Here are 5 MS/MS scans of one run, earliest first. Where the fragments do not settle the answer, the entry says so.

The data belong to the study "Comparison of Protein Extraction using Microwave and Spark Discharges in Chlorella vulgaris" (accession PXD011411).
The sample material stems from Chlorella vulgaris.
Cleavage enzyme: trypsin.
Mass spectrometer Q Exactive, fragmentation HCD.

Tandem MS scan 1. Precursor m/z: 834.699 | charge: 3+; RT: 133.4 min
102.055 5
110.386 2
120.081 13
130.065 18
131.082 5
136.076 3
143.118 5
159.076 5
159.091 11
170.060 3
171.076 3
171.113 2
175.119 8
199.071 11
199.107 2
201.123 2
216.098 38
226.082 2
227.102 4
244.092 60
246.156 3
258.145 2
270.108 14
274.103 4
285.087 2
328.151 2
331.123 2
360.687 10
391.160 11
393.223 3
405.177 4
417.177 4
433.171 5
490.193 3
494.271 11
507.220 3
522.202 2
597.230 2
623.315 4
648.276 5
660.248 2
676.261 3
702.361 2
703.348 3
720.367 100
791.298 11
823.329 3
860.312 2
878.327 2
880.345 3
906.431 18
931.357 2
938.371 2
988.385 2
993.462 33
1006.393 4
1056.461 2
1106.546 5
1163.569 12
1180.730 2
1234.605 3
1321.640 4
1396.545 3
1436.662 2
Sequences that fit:
1) [Carbamidomethyl]-GEFPGDYGWDSAGLSADPETFAR (70%)
2) something unlisted (30%)
Peaks accounted for: 175.119 is y1, 246.156 is y2, 393.223 is y3, 494.271 is y4, 623.315 is y5, 720.367 is y6, 360.687 is y6++, 906.431 is y8, 993.462 is y9, 1106.546 is y10, 1163.569 is y11, 1234.605 is y12, 1321.640 is y13, 1436.662 is y14, 1056.461 is y20++, 244.092 is b2, 391.160 is b3, 823.329 is b7, 880.345 is b8, 1396.545 is b13, 702.361 is y6-H2O, 226.082 is b2-H2O, 216.098 is a2, 131.082 is internal-SA-CO, 143.118 is internal-GL-CO, 159.076 is internal-SA, 171.113 is internal-GL, 199.107 is internal-PE-CO, 201.123 is internal-LS, 227.102 is internal-PE, 258.145 is internal-GLS, 270.108 is internal-PGD, 274.103 is internal-DSA, 328.151 is internal-PET, 331.123 is internal-DSAG, 417.177 is internal-FPGD, 433.171 is internal-PGDY, 490.193 is internal-PGDYG, 102.055 is imm(E), 120.081 is imm(F), 136.076 is imm(Y), 159.091 is imm(W)

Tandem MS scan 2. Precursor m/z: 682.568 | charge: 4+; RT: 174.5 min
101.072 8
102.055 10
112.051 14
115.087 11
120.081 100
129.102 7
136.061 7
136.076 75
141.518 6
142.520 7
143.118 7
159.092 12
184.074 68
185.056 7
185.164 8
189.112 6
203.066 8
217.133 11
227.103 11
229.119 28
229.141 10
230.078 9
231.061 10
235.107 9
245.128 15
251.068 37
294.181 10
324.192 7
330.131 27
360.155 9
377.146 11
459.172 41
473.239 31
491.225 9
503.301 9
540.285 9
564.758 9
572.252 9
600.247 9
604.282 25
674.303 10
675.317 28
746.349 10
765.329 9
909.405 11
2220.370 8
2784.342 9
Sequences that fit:
1) DDVEIVAFNDPFIDPEYAAYM[Oxidation]FK selected as M+2 (90%)
Taxon: Chlorella vulgaris
Peaks accounted for: 294.181 is y2, 604.282 is y4, 675.317 is y5, 746.349 is y6, 909.405 is y7, 231.061 is b2, 330.131 is b3, 459.172 is b4, 572.252 is b5, 129.102 is y1-H2O, 540.285 is y4-CH4SO, 203.066 is a2, 217.133 is internal-PF-CO, 227.103 is internal-PE, 229.119 is internal-VE, 230.078 is internal-ND, 235.107 is internal-YA, 245.128 is internal-PF, 360.155 is internal-DPF, 377.146 is internal-FND, 473.239 is internal-DPFI, 102.055 is imm(E), 120.081 is imm(F), 136.076 is imm(Y)

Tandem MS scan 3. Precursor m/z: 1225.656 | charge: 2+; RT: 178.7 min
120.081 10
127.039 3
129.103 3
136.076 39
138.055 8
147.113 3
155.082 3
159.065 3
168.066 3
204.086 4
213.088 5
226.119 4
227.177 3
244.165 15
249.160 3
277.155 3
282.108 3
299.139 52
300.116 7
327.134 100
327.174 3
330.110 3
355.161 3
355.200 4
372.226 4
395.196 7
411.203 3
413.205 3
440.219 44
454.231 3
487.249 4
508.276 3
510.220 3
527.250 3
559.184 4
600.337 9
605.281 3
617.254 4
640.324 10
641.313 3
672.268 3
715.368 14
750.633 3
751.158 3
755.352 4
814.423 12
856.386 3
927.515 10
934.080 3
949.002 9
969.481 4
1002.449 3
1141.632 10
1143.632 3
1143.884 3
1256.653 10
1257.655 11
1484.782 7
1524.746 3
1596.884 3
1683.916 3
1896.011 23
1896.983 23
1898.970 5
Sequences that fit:
1) YYILPDSLNLDTLLVDLDQPK selected as M+2 (95%)
2) YYILPDSLN[Deamidated]LDTLLVDLDQPK selected as M+1 (5%)
Deamidation and a 13C precursor both add about 1 Da.
Taxon: Chlorella vulgaris
Peaks accounted for for the leading candidate: 147.113 is y1, 244.165 is y2, 372.226 is y3, 487.249 is y4, 600.337 is y5, 715.368 is y6, 814.423 is y7, 927.515 is y8, 1141.632 is y10, 1256.653 is y11, 1596.884 is y14, 1683.916 is y15, 1896.011 is y17, 327.134 is b2, 440.219 is b3, 129.103 is y1-H2O, 355.200 is y3-NH3, 299.139 is a2, 213.088 is internal-PD, 226.119 is internal-QP, 227.177 is internal-IL, 249.160 is internal-YI-CO, 277.155 is internal-YI, 413.205 is internal-LPDS, 454.231 is internal-LDQP, 136.076 is imm(Y), 1257.655 is y11 13C

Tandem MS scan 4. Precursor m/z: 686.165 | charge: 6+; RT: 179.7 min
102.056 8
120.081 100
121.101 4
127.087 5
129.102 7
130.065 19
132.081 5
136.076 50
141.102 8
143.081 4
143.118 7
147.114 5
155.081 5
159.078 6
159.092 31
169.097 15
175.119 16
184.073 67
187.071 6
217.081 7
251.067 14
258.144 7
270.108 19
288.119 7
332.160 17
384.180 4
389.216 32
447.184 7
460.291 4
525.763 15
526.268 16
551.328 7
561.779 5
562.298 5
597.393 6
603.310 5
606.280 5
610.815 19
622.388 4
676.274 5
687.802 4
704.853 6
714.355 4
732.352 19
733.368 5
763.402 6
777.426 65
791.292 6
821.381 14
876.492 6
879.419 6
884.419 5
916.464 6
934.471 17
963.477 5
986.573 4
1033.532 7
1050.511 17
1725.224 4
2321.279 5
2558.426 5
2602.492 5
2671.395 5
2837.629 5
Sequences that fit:
1) FLGPFSDGLVPAYLTGEFPGDYGWDTSGLSADPETFKR selected as M+2 (90%)
Taxon: Chlorella vulgaris
Peaks accounted for: 175.119 is y1, 551.328 is y4, 777.426 is y6, 389.216 is y6++, 963.477 is y8, 1050.511 is y9, 525.763 is y9++, 610.815 is y11++, 704.853 is y13++, 562.298 is b5, 821.381 is b8, 934.471 is b9, 1033.532 is b10, 916.464 is b9-H2O, 127.087 is internal-GP-CO, 141.102 is internal-PA-CO, 155.081 is internal-GP, 169.097 is internal-PA, 187.071 is internal-GE, 217.081 is internal-DT, 258.144 is internal-SGL, 270.108 is internal-PGD, 288.119 is internal-TGE, 332.160 is internal-PFS, 447.184 is internal-PFSD, 603.310 is internal-PETFK, 676.274 is internal-PGDYGW, 102.056 is imm(E), 120.081 is imm(F), 136.076 is imm(Y), 159.092 is imm(W), 526.268 is y9++ 13C

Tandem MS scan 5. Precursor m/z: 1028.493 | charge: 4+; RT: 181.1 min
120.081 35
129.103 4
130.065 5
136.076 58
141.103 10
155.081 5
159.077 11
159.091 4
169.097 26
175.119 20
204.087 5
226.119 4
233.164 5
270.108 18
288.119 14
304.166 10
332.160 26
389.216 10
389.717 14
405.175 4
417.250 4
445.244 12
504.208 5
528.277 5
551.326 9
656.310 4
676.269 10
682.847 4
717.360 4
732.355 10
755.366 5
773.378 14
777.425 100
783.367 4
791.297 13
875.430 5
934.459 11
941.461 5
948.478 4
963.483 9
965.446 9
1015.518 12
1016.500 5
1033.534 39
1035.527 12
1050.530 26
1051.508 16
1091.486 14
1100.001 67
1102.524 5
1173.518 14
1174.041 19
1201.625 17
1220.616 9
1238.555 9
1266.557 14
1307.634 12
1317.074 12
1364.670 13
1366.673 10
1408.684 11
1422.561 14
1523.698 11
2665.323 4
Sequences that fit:
1) FLGPFSDGLVPAYLTGEFPGDYGWDTSGLSADPETFKR selected as M+1 (90%)
Taxon: Chlorella vulgaris
Peaks accounted for: 175.119 is y1, 551.326 is y4, 777.425 is y6, 389.216 is y6++, 963.483 is y8, 1050.530 is y9, 1220.616 is y11, 1307.634 is y12, 1408.684 is y13, 1523.698 is y14, 965.446 is y17++, 1100.001 is y20++, 1173.518 is y21++, 1266.557 is y23++, 1317.074 is y24++, 934.459 is b9, 1033.534 is b10, 1201.625 is b12, 1364.670 is b13, 875.430 is y7-NH3, 1091.486 is y20-NH3++, 1015.518 is b10-H2O, 233.164 is a2, 141.103 is internal-PA-CO, 155.081 is internal-GP, 159.077 is internal-TG, 169.097 is internal-PA, 270.108 is internal-PGD, 288.119 is internal-TGE, 332.160 is internal-PFS, 445.244 is internal-PAYL, 504.208 is internal-PFSDG, 676.269 is internal-PGDYGW, 120.081 is imm(F), 136.076 is imm(Y), 159.091 is imm(W), 389.717 is y6++ 13C